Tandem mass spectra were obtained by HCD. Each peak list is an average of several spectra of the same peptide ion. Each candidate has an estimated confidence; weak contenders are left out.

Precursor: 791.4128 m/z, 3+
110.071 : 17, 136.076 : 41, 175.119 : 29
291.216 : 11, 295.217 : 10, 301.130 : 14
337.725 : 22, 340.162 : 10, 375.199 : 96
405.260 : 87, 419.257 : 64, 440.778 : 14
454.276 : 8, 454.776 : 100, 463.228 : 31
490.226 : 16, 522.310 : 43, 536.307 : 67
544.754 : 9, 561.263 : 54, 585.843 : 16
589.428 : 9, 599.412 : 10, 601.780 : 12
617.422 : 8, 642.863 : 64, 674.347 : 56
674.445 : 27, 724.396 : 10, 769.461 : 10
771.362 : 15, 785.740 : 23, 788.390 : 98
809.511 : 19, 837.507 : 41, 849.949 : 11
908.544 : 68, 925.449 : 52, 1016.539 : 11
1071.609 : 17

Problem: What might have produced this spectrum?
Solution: (+144.10)-K(+144.10)SLGYAYVNYHNLADAER (near certain)

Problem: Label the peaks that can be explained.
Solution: 175.119 [y1] | 375.199 [y3] | 490.226 [y4] | 561.263 [y5] | 674.347 [y6] | 788.390 [y7] | 925.449 [y8] | 463.228 [y8²⁺] | 601.780 [y10²⁺] | 617.422 [b3] | 674.445 [b4] | 337.725 [b4²⁺] | 837.507 [b5] | 419.257 [b5²⁺] | 908.544 [b6] | 454.776 [b6²⁺] | 1071.609 [b7] | 536.307 [b7²⁺] | 585.843 [b8²⁺] | 642.863 [b9²⁺] | 724.396 [b10²⁺] | 849.949 [b12²⁺] | 771.362 [y7-NH3] | 599.412 [b3-H2O] | 589.428 [a3] | 809.511 [a5] | 785.740 [parent-NH3³⁺] | 301.130 [internal-YH] | 110.071 [imm. H] | 136.076 [imm. Y]

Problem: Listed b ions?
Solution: b3, b4, b5, b6, b7, b8, b9, b10 and b12.